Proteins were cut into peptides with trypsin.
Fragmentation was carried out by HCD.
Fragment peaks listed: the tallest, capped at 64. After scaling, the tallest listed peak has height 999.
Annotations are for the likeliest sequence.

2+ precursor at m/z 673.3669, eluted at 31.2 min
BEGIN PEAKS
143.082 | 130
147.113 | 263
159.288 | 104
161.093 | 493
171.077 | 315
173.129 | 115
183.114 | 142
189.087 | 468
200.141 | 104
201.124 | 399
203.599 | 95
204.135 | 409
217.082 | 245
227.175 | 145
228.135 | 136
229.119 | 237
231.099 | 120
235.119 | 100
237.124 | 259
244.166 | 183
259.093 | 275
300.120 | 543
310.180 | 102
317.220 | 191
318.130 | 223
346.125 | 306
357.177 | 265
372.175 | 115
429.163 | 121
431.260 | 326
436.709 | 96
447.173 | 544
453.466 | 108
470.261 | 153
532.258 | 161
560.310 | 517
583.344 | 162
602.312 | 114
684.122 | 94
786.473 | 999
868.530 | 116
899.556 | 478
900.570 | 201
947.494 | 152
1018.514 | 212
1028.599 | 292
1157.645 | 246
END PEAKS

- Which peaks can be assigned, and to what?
  y1 = 147.113; a2 = 161.093; b2-H2O = 171.077; b2 = 189.087; internal NI-CO = 200.141; y2 = 204.135; internal SE = 217.082; internal IL = 227.175; internal NI = 228.135; internal EE-CO = 231.099; internal EE = 259.093; b3-H2O = 300.120; y3 = 317.220; b3 = 318.130; internal SEE = 346.125; internal LEN = 357.177; internal EEI = 372.175; b4-H2O = 429.163; y4 = 431.260; b4 = 447.173; internal LLEN = 470.261; y5 = 560.310; y7 = 786.473; y8 = 899.556; y9 = 1028.599; y10 = 1157.645

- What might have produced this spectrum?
  TSEEILLENIGK (confidence 99%)